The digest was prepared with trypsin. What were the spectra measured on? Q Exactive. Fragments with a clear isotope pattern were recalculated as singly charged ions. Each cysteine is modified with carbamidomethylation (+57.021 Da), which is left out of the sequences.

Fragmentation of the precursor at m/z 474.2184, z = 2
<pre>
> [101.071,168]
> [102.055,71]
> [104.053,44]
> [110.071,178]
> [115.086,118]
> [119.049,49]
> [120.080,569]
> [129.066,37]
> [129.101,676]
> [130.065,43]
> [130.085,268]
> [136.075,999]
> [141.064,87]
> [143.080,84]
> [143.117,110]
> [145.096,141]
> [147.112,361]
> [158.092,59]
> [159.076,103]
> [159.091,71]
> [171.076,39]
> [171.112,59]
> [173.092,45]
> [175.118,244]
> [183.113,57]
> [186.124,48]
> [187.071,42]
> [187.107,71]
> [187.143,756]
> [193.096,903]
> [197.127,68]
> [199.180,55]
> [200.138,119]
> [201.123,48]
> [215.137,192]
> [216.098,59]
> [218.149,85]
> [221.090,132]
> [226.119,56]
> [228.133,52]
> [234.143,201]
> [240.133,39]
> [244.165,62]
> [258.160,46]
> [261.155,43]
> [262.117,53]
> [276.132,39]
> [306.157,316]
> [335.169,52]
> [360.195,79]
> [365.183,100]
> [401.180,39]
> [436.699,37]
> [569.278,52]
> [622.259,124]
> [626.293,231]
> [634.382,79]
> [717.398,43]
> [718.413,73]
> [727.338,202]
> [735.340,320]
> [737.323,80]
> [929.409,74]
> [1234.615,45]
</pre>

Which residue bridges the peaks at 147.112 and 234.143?
They sit 87.031 apart, and that matches serine (S) (residue mass 87.032).

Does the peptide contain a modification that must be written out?
No.

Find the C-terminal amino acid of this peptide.
Lysine (K)

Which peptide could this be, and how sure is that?
  GYTGGFMSK (prob. 0.99)

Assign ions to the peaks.
104.053 immonium M; 120.080 immonium F; 129.101 y1-H2O; 130.085 y1-NH3; 136.075 immonium Y; 141.064 internal-TG-H2O; 147.112 y1; 159.076 internal-TG; 193.096 a2; 216.098 internal-TGG; 221.090 b2; 234.143 y2; 262.117 internal-GGF; 276.132 y5-H2O++; 365.183 y3; 436.699 y8-H2O++; 626.293 y6; 727.338 y7

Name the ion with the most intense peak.
At m/z 136.075: immonium Y, corresponding to the immonium ion of tyrosine.

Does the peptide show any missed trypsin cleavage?
Zero missed sites.

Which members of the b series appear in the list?
b2.

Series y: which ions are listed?
y1, y2, y3, y6 and y7.